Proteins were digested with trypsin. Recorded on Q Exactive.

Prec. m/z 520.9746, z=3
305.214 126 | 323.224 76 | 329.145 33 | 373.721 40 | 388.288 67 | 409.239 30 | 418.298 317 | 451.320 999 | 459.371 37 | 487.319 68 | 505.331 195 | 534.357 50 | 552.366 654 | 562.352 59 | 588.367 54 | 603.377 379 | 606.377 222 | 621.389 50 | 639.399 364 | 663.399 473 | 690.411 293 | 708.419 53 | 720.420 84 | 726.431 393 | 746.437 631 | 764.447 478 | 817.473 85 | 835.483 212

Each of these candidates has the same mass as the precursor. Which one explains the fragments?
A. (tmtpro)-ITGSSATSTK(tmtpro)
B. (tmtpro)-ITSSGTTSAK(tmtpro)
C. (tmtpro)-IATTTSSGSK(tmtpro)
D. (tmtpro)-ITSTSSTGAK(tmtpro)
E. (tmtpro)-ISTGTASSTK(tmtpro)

Choose E, (tmtpro)-ISTGTASSTK(tmtpro). The matched b and y ions number 5 for A, 3 for B, 2 for C, 3 for D and 10 for E.

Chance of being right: 99%
What each peak is: [(305.214, "tag ion"), (418.298, "b1+"), (451.320, "y1+"), (487.319, "b2-H2O+"), (505.331, "b2+"), (534.357, "y2-H2O+"), (552.366, "y2+"), (588.367, "b3-H2O+"), (606.377, "b3+"), (621.389, "y3-H2O+"), (639.399, "y3+"), (663.399, "b4+"), (708.419, "y4-H2O+"), (726.431, "y4+"), (746.437, "b5-H2O+"), (764.447, "b5+"), (817.473, "b6-H2O+"), (835.483, "b6+")]